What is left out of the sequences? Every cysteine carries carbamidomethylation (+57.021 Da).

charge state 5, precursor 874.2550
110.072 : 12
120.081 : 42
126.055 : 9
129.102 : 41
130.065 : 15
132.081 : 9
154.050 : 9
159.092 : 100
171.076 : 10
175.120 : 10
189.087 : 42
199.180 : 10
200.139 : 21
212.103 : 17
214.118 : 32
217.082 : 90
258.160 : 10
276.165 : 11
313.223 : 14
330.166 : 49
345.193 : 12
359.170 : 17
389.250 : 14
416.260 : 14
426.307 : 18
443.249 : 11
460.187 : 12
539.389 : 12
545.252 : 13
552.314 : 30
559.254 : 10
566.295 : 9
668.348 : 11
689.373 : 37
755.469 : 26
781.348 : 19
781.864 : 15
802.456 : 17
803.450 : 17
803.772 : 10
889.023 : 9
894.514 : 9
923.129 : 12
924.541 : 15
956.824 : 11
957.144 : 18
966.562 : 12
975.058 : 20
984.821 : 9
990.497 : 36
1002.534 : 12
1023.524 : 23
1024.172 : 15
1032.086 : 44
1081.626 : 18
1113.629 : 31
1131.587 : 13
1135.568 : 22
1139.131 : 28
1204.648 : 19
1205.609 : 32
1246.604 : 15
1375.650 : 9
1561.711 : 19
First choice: SELIAKIPNFWVTTFVNHPQVSALLGEEDEEALHYLTR
Conf.: 0.99
Modified residues: none
Error: +2.6 ppm
Protein match: Protein SET (SET, Q01105)
Organism: Homo sapiens
Fragment ions:
mz,ion
159.092,immonium W
217.082,b2
330.166,b3
120.081,immonium F
189.087,a2
689.373,y5
990.497,y26+++
214.118,VN internal
1113.629,b10
552.314,y4
755.469,b7
1023.524,y27+++
1135.568,y20++
200.139,AK internal
1561.711,y13
426.307,LIAK internal
212.103,PN internal
802.456,y6
359.170,PNF internal
1246.604,y10
389.250,y3
313.223,IAK internal
545.252,PNFW internal
1131.587,y9
966.562,b9
923.129,y24+++
345.193,y5++
110.072,immonium H
1002.534,y8
276.165,y2
443.249,b4
175.120,y1
1375.650,y11
566.295,y9++

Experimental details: Sample species: Homo sapiens. Sample conditions: strain: MCF-7; material: cell lysate; method: SILAC, Q Exactive; silac pair: MCF-7 vs MCF-7 control. Protein digestion was performed with trypsin. For these spectra the fragmentation method was HCD.